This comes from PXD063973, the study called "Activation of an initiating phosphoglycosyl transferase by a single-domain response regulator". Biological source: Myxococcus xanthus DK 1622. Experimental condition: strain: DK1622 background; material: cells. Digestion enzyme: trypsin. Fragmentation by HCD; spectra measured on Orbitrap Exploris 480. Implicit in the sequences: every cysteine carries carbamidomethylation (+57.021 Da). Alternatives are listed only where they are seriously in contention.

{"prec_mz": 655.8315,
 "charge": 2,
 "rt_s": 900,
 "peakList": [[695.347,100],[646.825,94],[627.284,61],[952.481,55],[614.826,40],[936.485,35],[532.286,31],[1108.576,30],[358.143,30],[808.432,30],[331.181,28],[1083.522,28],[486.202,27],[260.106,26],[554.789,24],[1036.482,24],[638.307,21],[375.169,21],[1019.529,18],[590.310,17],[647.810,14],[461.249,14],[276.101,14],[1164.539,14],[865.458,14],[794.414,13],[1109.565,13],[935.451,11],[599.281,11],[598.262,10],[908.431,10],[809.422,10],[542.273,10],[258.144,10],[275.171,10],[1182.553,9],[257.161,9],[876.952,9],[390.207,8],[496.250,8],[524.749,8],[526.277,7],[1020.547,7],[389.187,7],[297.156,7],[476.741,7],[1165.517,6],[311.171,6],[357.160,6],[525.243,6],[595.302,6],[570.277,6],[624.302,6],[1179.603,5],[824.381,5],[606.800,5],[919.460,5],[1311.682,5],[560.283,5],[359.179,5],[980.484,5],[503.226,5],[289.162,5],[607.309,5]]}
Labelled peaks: 289.162: y2, 390.207: y3, 461.249: y4, 532.286: y5, 695.347: y6, 808.432: y7, 936.485: y8, 1083.522: y9, 542.273: y9++, 375.169: b3, 503.226: b4, 919.460: y8-NH3, 1019.529: y9-CH4SO, 311.171: b3-CH4SO, 357.160: b3-H2O, 358.143: b3-NH3, 486.202: b4-NH3, 599.281: b5-NH3, 646.825: precursor-H2O++, 276.101: internal-M[Oxidation]Q, 389.187: internal-M[Oxidation]QI
Plausible peptides: {"QVM[Oxidation]QIYAATNR": 0.99}
Modified residues: oxidation on M3
Calculated mass: 1309.6449 Da
Explained intensity: 46%
Source protein: ATP synthase subunit alpha (atpA, Q1CWT2)
Position in protein: 433-443
Precursor neutral mass: 1309.648 Da
Residues the ladder does not order: Q1-V2, N10-R11